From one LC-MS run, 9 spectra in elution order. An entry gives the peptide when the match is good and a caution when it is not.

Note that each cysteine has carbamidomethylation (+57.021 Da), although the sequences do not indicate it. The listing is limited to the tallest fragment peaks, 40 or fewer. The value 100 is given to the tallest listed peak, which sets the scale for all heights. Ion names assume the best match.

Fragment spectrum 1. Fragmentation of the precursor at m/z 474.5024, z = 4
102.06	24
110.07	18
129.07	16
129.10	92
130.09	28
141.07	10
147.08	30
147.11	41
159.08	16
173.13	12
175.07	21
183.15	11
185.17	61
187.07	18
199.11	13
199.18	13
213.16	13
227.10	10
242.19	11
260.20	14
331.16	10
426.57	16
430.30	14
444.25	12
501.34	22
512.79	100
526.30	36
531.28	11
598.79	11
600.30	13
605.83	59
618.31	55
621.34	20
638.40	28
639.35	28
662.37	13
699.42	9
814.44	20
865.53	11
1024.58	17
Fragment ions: 102.06: imm(E) | 110.07: imm(H) | 129.10: y1-H2O+ | 130.09: y1-NH3+ | 147.08: a2+ | 147.11: y1+ | 175.07: b2+ | 242.19: y2-H2O+ | 260.20: y2+ | 331.16: internal KSD | 426.57: y12+++ | 430.30: y4+ | 444.25: internal LKSD | 501.34: y5+ | 526.30: y10++ | 600.30: b6-H2O+ | 618.31: b6+ | 638.40: y6+ | 639.35: y12++ | 865.53: y8+
Putative IDs:
#1 SSLKSDPEGENIHAGLLK [0.99]
Molecular formula: C81H135N23O29
Explained intensity: 54%
Protein's organism: Homo sapiens

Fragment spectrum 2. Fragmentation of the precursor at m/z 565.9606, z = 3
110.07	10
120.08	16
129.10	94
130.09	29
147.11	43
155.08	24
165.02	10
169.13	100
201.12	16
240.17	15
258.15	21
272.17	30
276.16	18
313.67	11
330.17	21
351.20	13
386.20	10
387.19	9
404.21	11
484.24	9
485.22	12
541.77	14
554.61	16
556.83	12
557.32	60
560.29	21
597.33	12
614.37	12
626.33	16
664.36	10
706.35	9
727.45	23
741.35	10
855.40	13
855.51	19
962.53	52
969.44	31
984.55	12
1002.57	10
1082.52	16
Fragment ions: 110.07: imm(H) | 129.10: y1-H2O+ | 130.09: y1-NH3+ | 147.11: y1+ | 313.67: y5++ | 330.17: internal LTD | 484.24: b4-NH3+ | 485.22: y8++ | 541.77: y9++ | 560.29: prec-NH3+++ | 597.33: b5-NH3+ | 626.33: y5+ | 706.35: y12++ | 741.35: y6+ | 855.40: y7+ | 969.44: y8+ | 1082.52: y9+
Putative IDs:
#1 [+43.0058]-KLTDIINNDHENVK [0.99]
Molecular formula: C71H118N22O26
Explained intensity: 42%
Protein's organism: Homo sapiens

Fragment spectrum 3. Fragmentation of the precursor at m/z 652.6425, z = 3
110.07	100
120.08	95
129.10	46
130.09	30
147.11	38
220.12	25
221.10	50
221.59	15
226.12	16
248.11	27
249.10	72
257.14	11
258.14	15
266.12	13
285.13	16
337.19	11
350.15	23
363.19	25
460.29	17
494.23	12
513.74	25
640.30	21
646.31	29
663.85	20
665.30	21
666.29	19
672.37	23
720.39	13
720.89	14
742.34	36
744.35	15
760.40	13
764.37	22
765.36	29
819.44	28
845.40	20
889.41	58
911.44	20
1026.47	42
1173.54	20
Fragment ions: 110.07: imm(H) | 120.08: imm(F) | 129.10: y1-H2O+ | 130.09: y1-NH3+ | 147.11: y1+ | 248.11: b2-H2O+ | 249.10: b2-NH3+ | 258.14: y2-H2O+ | 266.12: b2+ | 285.13: b5++ | 350.15: b3-NH3+ | 363.19: y3+ | 494.23: y4+ | 513.74: y8++ | 646.31: prec-H2O+++ | 665.30: b6-H2O+ | 666.29: b6-NH3+ | 742.34: y6+ | 744.35: y12++ | 764.37: b7-H2O+ | 765.36: b7-NH3+ | 845.40: y14++ | 889.41: y7+ | 911.44: b8-H2O+ | 1026.47: y8+ | 1173.54: y9+
Putative IDs:
#1 QHTTTNVFHFTFMSEK via the M+1 peak [0.90]
Molecular formula: C88H127N23O26S
Explained intensity: 76%
Protein's organism: Homo sapiens

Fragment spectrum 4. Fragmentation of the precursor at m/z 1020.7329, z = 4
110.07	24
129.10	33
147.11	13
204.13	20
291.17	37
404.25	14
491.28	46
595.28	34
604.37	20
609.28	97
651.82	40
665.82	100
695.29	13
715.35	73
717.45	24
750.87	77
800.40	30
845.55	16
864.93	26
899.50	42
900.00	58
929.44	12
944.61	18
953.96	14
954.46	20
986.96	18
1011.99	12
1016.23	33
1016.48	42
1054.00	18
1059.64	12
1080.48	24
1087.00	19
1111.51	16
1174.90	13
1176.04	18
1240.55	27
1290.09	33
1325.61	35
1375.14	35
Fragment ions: 110.07: imm(H) | 129.10: y1-H2O+ | 147.11: y1+ | 204.13: y2+ | 291.17: y3+ | 404.25: y4+ | 491.28: y5+ | 604.37: y6+ | 609.28: b12++ | 665.82: b13++ | 695.29: b7+ | 715.35: b14++ | 717.45: y7+ | 750.87: b15++ | 800.40: b16++ | 845.55: y8+ | 864.93: b17++ | 929.44: b18++ | 944.61: y9+ | 953.96: y17++ | 954.46: y17++ isotope | 986.96: b19++ | 1016.23: prec-NH3++++ | 1016.48: prec-NH3++++ isotope | 1054.00: y19++ | 1059.64: y10+ | 1080.48: b11+ | 1087.00: b21++ | 1111.51: y20++ | 1176.04: y21++ | 1240.55: y22++ | 1290.09: y23++ | 1325.61: y24++ | 1375.14: y25++
Putative IDs:
#1 CGSGPVHISGQHLVAVEEDAESEDEEEEDVKLLSISGK via the M+1 peak [0.90]
Molecular formula: C170H272N46O68S
Explained intensity: 84%
Protein's organism: Homo sapiens

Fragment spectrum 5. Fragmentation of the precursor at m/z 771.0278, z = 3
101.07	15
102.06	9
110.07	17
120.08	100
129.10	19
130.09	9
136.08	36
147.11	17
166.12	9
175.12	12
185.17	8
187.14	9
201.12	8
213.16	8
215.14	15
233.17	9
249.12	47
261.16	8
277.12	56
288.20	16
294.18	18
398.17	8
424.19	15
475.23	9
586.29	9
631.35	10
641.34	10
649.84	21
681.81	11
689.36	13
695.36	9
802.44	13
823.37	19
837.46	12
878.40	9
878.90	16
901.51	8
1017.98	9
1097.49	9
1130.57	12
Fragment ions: 101.07: imm(Q) | 102.06: imm(E) | 110.07: imm(H) | 120.08: imm(F) | 129.10: y1-H2O+ | 130.09: y1-NH3+ | 136.08: imm(Y) | 147.11: y1+ | 233.17: internal FL-CO | 249.12: a2+ | 261.16: internal FL | 277.12: b2+ | 294.18: y2+ | 424.19: b3+ | 586.29: y4+ | 681.81: y10++ | 823.37: y12++ | 878.40: y13-H2O++ | 878.90: y13-NH3++ | 1097.49: y8+
Putative IDs:
#1 FEFLQPWHQYNAYYEFK via the M+1 peak [0.90]
Molecular formula: C115H144N24O28
Explained intensity: 67%
Protein's organism: Homo sapiens

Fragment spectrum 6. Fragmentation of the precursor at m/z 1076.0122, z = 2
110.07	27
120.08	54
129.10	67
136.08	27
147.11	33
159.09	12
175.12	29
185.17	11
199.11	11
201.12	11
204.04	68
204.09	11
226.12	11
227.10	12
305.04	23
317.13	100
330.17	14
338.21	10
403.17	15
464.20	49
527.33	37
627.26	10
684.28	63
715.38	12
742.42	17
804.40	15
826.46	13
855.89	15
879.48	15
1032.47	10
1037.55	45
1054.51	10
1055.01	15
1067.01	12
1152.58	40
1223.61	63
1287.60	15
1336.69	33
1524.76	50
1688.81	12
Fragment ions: 110.07: imm(H) | 120.08: imm(F) | 136.08: imm(Y) | 175.12: y1+ | 204.04: b1+ | 317.13: b2+ | 464.20: b3+ | 527.33: y5+ | 627.26: b4+ | 684.28: b5+ | 742.42: y7+ | 879.48: y8+ | 1037.55: y10+ | 1067.01: prec-H2O++ | 1152.58: y11+ | 1223.61: y12+ | 1336.69: y13+ | 1524.76: y15+
Putative IDs:
#1 [+43.0058]-CIFYGMIADGTHTNPAALR [0.99]
Molecular formula: C93H143N27O28S2
Explained intensity: 67%
Protein's organism: Homo sapiens

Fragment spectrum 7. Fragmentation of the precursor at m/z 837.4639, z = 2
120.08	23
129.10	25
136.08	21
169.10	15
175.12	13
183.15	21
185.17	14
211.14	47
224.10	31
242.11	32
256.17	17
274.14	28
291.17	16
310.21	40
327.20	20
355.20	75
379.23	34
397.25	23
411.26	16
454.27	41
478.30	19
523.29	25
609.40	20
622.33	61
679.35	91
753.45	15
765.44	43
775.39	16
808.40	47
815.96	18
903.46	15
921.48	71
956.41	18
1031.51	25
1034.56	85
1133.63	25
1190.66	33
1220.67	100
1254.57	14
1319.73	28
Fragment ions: 129.10: y1-H2O+ | 183.15: internal PL-CO | 211.14: internal PL | 224.10: b2-H2O+ | 242.11: b2+ | 274.14: y3-NH3+ | 291.17: y3+ | 310.21: internal PLV | 327.20: a3+ | 355.20: b3+ | 397.25: internal PLVS | 454.27: b4+ | 523.29: b5-H2O+ | 609.40: internal PLVSVL | 622.33: y6+ | 679.35: y7+ | 753.45: b7+ | 765.44: y15++ | 808.40: y8+ | 921.48: y9+ | 1034.56: y10+ | 1133.63: y11+ | 1220.67: y12+ | 1319.73: y13+
Putative IDs:
#1 [+43.0058]-TPLVSVLLEGPPHSGK [0.99]
Molecular formula: C75H124N20O23
Explained intensity: 77%
Protein's organism: Homo sapiens

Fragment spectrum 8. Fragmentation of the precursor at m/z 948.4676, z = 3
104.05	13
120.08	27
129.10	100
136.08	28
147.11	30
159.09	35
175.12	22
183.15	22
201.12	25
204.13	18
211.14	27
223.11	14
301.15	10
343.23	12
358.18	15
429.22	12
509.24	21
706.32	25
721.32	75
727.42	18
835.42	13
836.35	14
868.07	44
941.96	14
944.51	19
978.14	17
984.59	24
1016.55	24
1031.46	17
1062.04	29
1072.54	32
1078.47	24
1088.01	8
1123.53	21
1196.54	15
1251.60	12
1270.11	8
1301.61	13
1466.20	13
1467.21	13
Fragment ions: 104.05: imm(M) | 120.08: imm(F) | 129.10: y1-H2O+ | 147.11: y1+ | 204.13: y2+ | 509.24: y5+ | 721.32: y7+ | 836.35: y8+ | 868.07: y24+++ | 1062.04: b19++ | 1078.47: y10+ | 1196.54: y22++ | 1301.61: y24++
Putative IDs:
#1 KLPLMALSTTM[+15.9949]AESFKELDPDSSMGK [0.50]
#2 KLPLM[+15.9949]ALSTTMAESFKELDPDSSMGK [0.40]

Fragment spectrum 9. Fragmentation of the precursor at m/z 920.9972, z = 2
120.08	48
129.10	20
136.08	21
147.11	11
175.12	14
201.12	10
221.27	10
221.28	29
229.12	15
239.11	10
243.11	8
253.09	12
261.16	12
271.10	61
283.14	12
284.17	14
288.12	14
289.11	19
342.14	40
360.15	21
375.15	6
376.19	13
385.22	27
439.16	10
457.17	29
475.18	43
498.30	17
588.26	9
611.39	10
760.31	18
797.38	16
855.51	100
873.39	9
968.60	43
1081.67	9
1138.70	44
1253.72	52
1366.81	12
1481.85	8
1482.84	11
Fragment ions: 120.08: imm(F) | 129.10: y1-H2O+ | 147.11: y1+ | 201.12: internal DL-CO | 229.12: internal DL | 239.11: internal TH | 261.16: internal FL | 271.10: b3-H2O+ | 284.17: y2+ | 288.12: internal TAD | 289.11: b3+ | 342.14: b4-H2O+ | 360.15: b4+ | 375.15: internal STAD | 385.22: y3+ | 457.17: b5-H2O+ | 475.18: b5+ | 498.30: y4+ | 588.26: b6+ | 611.39: y5+ | 760.31: b8+ | 855.51: y7+ | 968.60: y8+ | 1081.67: y9+ | 1138.70: y10+ | 1253.72: y11+ | 1366.81: y12+ | 1481.85: y13+
Putative IDs:
#1 [+43.0058]-GSTADLDGLLPFLLTHK [0.99]
Molecular formula: C83H133N21O26
Explained intensity: 82%
Protein's organism: Homo sapiens

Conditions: Derived from Homo sapiens. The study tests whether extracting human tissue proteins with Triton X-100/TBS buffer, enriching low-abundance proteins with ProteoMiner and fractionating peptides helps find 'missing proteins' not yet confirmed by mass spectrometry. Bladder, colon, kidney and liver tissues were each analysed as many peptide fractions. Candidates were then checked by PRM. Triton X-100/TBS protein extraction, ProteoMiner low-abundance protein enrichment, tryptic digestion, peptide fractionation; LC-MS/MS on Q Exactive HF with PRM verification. Recorded for this sample: material: bladder tissue; method: LC-MS/MS, Q Exactive HF. Digestion enzyme: trypsin. Fragmentation by HCD.